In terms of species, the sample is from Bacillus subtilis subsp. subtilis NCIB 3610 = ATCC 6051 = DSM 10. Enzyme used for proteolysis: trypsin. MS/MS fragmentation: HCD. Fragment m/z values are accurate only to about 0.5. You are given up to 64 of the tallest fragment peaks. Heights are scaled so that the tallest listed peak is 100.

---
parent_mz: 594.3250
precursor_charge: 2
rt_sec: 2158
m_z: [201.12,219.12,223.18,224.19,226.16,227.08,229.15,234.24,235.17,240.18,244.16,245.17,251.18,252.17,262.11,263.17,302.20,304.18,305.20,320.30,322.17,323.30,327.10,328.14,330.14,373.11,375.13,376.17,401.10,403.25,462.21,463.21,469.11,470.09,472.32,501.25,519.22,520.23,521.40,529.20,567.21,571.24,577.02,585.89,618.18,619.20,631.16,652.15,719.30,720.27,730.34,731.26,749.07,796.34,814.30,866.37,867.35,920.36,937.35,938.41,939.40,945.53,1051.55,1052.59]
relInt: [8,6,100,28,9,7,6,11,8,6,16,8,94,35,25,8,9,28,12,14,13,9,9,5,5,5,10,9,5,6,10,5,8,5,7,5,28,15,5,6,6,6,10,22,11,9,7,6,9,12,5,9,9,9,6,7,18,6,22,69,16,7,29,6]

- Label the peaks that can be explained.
  y2 +DK 262.11; y3 +L 375.13; y4 +S 462.21; y5 +G 519.22; y6 +V 618.18; y7 +T 719.30; y8 +F 866.37; y9 +A 937.35; b2 +HL 251.18; b3 +A 322.17; y2-H2O 244.16; y5-H2O 501.25; y9-NH3 920.36; b3-H2O 304.18; a2 223.18; b4 or y9++ 469.11

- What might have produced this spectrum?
  1) HLAFTVGSLDK, probability 0.99

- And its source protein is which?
  Uncharacterized protein YwkD (ywkD, P45871), residues 77 to 87.

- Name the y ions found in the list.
  y2, y3, y4, y5, y6, y7, y8 and y9.

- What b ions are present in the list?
  b2 and b3.

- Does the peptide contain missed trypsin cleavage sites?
  No, none.